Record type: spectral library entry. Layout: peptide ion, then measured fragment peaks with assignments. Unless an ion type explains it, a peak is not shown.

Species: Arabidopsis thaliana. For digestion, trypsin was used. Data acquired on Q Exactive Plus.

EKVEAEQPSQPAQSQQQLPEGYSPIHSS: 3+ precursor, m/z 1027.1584
216.097	3	internal-SQ
240.134	4	b2-H2O
257.124	4	internal-QQ
295.140	5	internal-QPS-H2O
297.156	8	internal-QPA
313.151	7	internal-QPS
330.141	12	y3
357.214	3	b3
472.215	3	internal-QSQQ
486.257	4	b4
512.243	4	internal-PAQSQ
522.268	3	y5-H2O
537.248	8	y10²⁺
540.278	18	y5
609.300	5	y6-H2O
627.310	13	y6
640.305	5	internal-PAQSQQ
668.325	4	b6-H2O
686.339	5	b6
796.382	11	b7-H2O
814.394	19	b7
847.395	14	y8
883.427	4	b16²⁺
947.452	4	b17²⁺
976.438	4	y9
977.466	10	y18²⁺
998.486	4	b9
1003.994	4	b18²⁺
1055.487	6	y10-H2O
1073.490	100	y10
1108.527	12	b10-H2O
1126.537	25	b10
1133.542	4	y21²⁺
1186.574	17	y11
1294.634	6	b12
1297.608	7	y24²⁺
1314.637	5	y12
1422.688	5	b13
1425.671	6	y13-NH3
1442.698	3	y13
1637.792	3	b15
1657.782	7	y15
P(correct): 99%

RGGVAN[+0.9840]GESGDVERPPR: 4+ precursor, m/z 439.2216
127.050	5	internal-SG-H2O
145.061	9	internal-SG
173.056	5	internal-N[+0.9840]G
175.120	13	y1
187.072	12	internal-AN[+0.9840]
260.088	5	internal-SGD
263.167	9	y4²⁺
271.151	17	b3
342.225	45	a4
352.198	5	y3-NH3
369.225	17	y3
370.220	74	b4
377.222	30	y6²⁺
413.262	23	a5
434.736	9	y7²⁺
441.255	54	b5
463.246	30	y8²⁺
506.763	100	y9²⁺
556.285	8	b6
562.280	8	y10-H2O²⁺
571.283	18	y10²⁺
585.315	5	a7
590.789	8	y11-H2O²⁺
599.795	38	y11²⁺
613.307	14	b7
637.345	7	y5-NH3
648.299	6	y12-H2O²⁺
648.803	7	y12-H2O²⁺+i
657.310	18	y12²⁺
P(correct): 99%

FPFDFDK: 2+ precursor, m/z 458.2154
70.066	72	Imm-P
84.081	11	Imm-K-NH3
88.040	2	Imm-D
120.081	100	Imm-F
129.102	21	y1-H2O
130.086	9	y1-NH3
147.112	17	y1
217.133	18	a2
235.109	2	internal-FD-CO
245.128	9	b2
262.139	8	y2
263.102	4	internal-FD
360.155	8	internal-PFD
384.682	35	y6²⁺
409.208	13	y3
479.228	3	a4
507.224	4	b4
524.234	12	y4
622.248	7	internal-PFDFD
671.302	30	y5
768.357	16	y6
P(correct): 99%

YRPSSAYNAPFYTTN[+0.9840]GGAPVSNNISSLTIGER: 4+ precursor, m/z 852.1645
245.128	7	internal-PF
284.160	4	internal-PVS
303.144	4	b2-NH3
316.126	4	internal-SNN
320.172	4	b2
361.182	11	y3
398.204	3	internal-PVSN
408.192	3	internal-PFY
470.218	4	b8²⁺
474.269	7	y4
497.232	3	b9-NH3²⁺
505.736	9	b9²⁺
512.244	7	internal-PVSNN
554.262	3	b10²⁺
575.315	20	y5
625.329	3	internal-PVSNNI
627.799	2	b11²⁺
662.326	5	b6
688.403	8	y6
735.383	4	y14-NH3²⁺
743.895	4	y14²⁺
759.853	3	b13²⁺
775.431	22	y7
801.380	3	b14-H2O²⁺
825.384	6	b7
862.463	100	y8
939.434	8	b8
951.423	3	b18-H2O²⁺
960.423	5	b18²⁺
975.545	12	y9
982.474	11	a9
1010.469	36	b9
1058.486	3	b20²⁺
1089.584	5	y10
1107.528	3	b10
1203.637	3	y11
1254.594	12	b11
1273.630	4	y12-NH3
1290.665	6	y12
1417.663	7	b12
1469.739	2	y14-NH3
1486.780	6	y14
1518.678	3	b13
1919.862	6	b18
P(correct): 90%

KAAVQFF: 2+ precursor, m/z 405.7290
72.081	13	Imm-V
84.045	9	Imm-Q-NH3
84.081	25	Imm-K-NH3
101.071	8	Imm-Q
120.081	100	Imm-F
166.086	26	y1
271.176	2	b3
299.171	3	internal-AVQ
313.155	5	y2
370.244	8	b4
480.293	1	b5-H2O
481.277	3	b5-NH3
498.302	6	b5
617.373	2	a6
645.367	2	b6
P(correct): 85%